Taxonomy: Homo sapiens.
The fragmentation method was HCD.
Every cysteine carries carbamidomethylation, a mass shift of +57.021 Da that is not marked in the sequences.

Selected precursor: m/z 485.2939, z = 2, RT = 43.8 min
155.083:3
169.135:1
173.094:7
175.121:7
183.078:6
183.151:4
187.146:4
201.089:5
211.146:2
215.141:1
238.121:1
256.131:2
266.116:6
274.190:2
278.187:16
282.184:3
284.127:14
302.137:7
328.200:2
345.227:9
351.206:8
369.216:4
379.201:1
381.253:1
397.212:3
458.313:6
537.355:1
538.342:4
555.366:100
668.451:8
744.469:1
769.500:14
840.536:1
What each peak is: 175.121 [y1], 274.190 [y2], 345.227 [y3], 458.313 [y4], 555.366 [y5], 278.187 [y5^2], 668.451 [y6], 769.500 [y7], 840.536 [y8], 201.089 [b2], 302.137 [b3], 328.200 [y3-NH3], 538.342 [y5-NH3], 183.078 [b2-H2O], 284.127 [b3-H2O], 397.212 [b4-H2O], 173.094 [a2], 183.151 [internal LP-CO], 187.146 [internal TL-CO], 211.146 [internal LP], 215.141 [internal TL], 282.184 [internal PIA], 381.253 [internal PIAV]
Proposed sequence: EATLPIAVR
Estimated probability: 99%
Modified residues: none; Formula: C43H76N12O13; Error: +8.0 ppm; Share of listed intensity explained: 88%; Bonds covered: 8 of 8; Source protein: Cobalamin binding intrinsic factor (CBLIF, P27352); Species: Homo sapiens; Precursor neutral mass: 968.573 Da; Residues the ladder does not order: none